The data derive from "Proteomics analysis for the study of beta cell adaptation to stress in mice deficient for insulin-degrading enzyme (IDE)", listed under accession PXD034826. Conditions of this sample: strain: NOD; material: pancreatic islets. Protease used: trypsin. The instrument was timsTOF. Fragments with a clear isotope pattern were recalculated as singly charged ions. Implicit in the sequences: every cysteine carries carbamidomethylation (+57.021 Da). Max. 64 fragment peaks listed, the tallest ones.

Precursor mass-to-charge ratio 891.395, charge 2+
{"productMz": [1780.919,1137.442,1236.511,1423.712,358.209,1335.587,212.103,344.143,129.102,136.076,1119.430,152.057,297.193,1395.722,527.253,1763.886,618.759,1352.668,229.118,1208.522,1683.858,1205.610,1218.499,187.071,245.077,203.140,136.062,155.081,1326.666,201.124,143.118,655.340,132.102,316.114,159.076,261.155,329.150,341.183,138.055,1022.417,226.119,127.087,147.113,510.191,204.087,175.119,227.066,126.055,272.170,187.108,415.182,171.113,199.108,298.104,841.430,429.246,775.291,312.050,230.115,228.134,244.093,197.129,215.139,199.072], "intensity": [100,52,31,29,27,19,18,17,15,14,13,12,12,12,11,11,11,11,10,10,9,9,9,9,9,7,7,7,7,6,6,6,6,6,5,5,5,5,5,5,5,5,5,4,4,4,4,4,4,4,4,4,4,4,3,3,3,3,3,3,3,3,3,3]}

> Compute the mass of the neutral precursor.
1780.775 Da. Working: subtract the proton mass 1.00728 from the m/z, then multiply by 2.

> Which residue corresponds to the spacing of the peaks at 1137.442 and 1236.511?
Gap: 99.069 | Match: valine (V) | Residue mass: 99.068

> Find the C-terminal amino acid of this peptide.
Leucine or isoleucine, i.e. L/I.

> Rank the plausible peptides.
EDGAHPADTQDVVEDAL, 95%

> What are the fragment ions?
* 132.102 = y1
* 203.140 = y2
* 245.077 = b2
* 510.191 = b5
* 1022.417 = b10
* 1137.442 = b11
* 1236.511 = b12
* 618.759 = b12 2+
* 1335.587 = b13
* 227.066 = b2-H2O
* 1119.430 = b11-H2O
* 1218.499 = b12-H2O
* 1208.522 = a12
* 244.093 = int(DGA)
* 298.104 = int(EDA-H2O)
* 316.114 = int(EDA)
* 344.143 = int(VED)
* 415.182 = int(VEDA)

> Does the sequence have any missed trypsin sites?
No site was missed.

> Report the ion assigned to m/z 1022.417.
m/z 1022.417 is b10: the first 10 residues (EDGAHPADTQ), charge 1+.

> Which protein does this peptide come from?
Thioredoxin-related transmembrane protein 4 (Tmx4, Q8C0L0), residues 307 to 323.